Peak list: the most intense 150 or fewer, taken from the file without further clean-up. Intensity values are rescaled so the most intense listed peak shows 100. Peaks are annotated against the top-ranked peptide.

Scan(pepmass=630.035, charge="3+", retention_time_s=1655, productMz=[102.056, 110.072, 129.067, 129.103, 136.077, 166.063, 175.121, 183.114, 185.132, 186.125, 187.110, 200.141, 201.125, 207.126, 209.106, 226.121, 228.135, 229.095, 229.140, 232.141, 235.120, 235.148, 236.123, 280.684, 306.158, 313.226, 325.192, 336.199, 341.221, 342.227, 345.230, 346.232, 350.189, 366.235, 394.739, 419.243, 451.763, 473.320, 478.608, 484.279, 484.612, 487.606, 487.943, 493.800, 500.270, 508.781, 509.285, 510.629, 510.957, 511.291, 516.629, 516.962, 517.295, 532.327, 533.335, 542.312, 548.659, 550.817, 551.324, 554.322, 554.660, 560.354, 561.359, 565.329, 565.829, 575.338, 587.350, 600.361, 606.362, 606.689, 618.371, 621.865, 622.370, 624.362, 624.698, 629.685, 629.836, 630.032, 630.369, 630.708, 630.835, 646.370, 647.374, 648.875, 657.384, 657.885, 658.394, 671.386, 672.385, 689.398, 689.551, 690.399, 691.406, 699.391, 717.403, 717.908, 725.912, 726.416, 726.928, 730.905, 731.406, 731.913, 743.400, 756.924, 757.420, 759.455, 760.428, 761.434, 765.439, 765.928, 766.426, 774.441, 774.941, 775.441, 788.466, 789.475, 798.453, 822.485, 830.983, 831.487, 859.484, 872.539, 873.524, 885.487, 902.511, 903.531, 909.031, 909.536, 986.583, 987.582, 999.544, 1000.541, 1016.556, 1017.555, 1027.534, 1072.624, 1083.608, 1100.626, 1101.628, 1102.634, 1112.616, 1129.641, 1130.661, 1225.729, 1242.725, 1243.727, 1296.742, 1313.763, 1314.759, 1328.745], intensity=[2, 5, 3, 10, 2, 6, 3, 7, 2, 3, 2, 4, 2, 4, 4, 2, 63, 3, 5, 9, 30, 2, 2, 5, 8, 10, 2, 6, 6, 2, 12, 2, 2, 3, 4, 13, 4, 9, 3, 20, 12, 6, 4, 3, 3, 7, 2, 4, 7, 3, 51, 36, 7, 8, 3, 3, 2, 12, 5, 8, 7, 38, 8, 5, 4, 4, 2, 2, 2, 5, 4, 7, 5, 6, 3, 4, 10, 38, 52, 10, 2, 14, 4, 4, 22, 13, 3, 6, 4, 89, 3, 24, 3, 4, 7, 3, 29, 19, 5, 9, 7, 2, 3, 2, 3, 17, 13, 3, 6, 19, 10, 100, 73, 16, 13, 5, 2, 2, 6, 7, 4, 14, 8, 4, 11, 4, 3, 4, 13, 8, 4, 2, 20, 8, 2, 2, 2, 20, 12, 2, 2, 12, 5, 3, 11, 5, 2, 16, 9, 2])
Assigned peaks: 175.121 -> y(1); 232.141 -> y(2); 345.230 -> y(3); 473.320 -> y(4); 560.354 -> y(5); 280.684 -> y(5)^2+; 689.398 -> y(6); 788.466 -> y(7); 394.739 -> y(7)^2+; 902.511 -> y(8); 451.763 -> y(8)^2+; 1016.556 -> y(9); 508.781 -> y(9)^2+; 1129.641 -> y(10); 565.329 -> y(10)^2+; 1242.725 -> y(11); 621.865 -> y(11)^2+; 1313.763 -> y(12); 657.384 -> y(12)^2+; 725.912 -> y(13)^2+; 774.441 -> y(14)^2+; 830.983 -> y(15)^2+; 554.322 -> y(15)^3+; 587.350 -> y(16)^3+; 909.031 -> y(17)^2+; 129.067 -> b(2); 228.135 -> b(3); 341.221 -> b(4); 575.338 -> b(6); 646.370 -> b(7); 759.455 -> b(8); 872.539 -> b(9); 986.583 -> b(10); 493.800 -> b(10)^2+; 1100.626 -> b(11); 550.817 -> b(11)^2+; 600.361 -> b(12)^2+; 1328.745 -> b(13); 671.386 -> y(6)-H2O; 336.199 -> y(6)-H2O^2+; 885.487 -> y(8)-NH3; 500.270 -> y(9)-NH3^2+; 1112.616 -> y(10)-NH3; 1296.742 -> y(12)-NH3; 648.875 -> y(12)-NH3^2+; 717.403 -> y(13)-NH3^2+; 765.439 -> y(14)-H2O^2+; 765.928 -> y(14)-NH3^2+; 1083.608 -> b(11)-NH3; 699.391 -> b(14)-H2O^2+; 200.141 -> a(3); 313.226 -> a(4); 624.362 -> precursor-NH3^3+; 630.032 -> precursor^3+; 185.132 -> int(AL); 207.126 -> int(PH-CO); 209.106 -> int(HA); 229.095 -> int(NN); 235.120 -> int(PH); 306.158 -> int(PHA); 419.243 -> int(LPHA); 532.327 -> int(PHALI); 102.056 -> immonium E; 110.072 -> immonium H; 229.140 -> b(3) iso1; 236.123 -> int(PH) iso1; 342.227 -> b(4) iso1; 346.232 -> y(3) iso1; 509.285 -> y(9)^2+ iso1; 533.335 -> int(PHALI) iso1; 551.324 -> b(11)^2+ iso1; 554.660 -> y(15)^3+ iso1; 561.359 -> y(5) iso1; 565.829 -> y(10)^2+ iso1; 622.370 -> y(11)^2+ iso1; 624.698 -> precursor-NH3^3+ iso1; 630.369 -> precursor^3+ iso1; 630.708 -> precursor^3+ iso2; 647.374 -> b(7) iso1; 657.885 -> y(12)^2+ iso1; 672.385 -> y(6)-H2O iso1; 690.399 -> y(6) iso1; 691.406 -> y(6) iso2; 717.908 -> y(13)-NH3^2+ iso1; 726.416 -> y(13)^2+ iso1; 766.426 -> y(14)-NH3^2+ iso1; 774.941 -> y(14)^2+ iso1; 775.441 -> y(14)^2+ iso2; 789.475 -> y(7) iso1; 831.487 -> y(15)^2+ iso1; 909.536 -> y(17)^2+ iso1; 987.582 -> b(10) iso1; 1017.555 -> y(9) iso1; 1101.628 -> b(11) iso1; 1102.634 -> b(11) iso2; 1243.727 -> y(11) iso1; 1314.759 -> y(12) iso1
Proposed peptide: AGVLPHALINNVESKLGR
Chance of being right: 99%
Also possible: -
Modified residues: none
Calculated mass: 1887.0690 Da
Intensity explained: 78%
Bonds covered: 17 of 17
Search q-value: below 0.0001

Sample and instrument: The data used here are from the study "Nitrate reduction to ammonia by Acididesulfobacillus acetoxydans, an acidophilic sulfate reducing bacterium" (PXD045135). The sample is from Acididesulfobacillus acetoxydans. Sample conditions: strain: DSM 29876; material: cells; medium: anoxic basal medium with glycerol and yeast extract; time: mid-exponential phase; treatment: sulfate as electron acceptor (20 mM sulfate). The protease here was trypsin. The mass spectrometer used was Orbitrap Exploris 480, with HCD as the fragmentation method.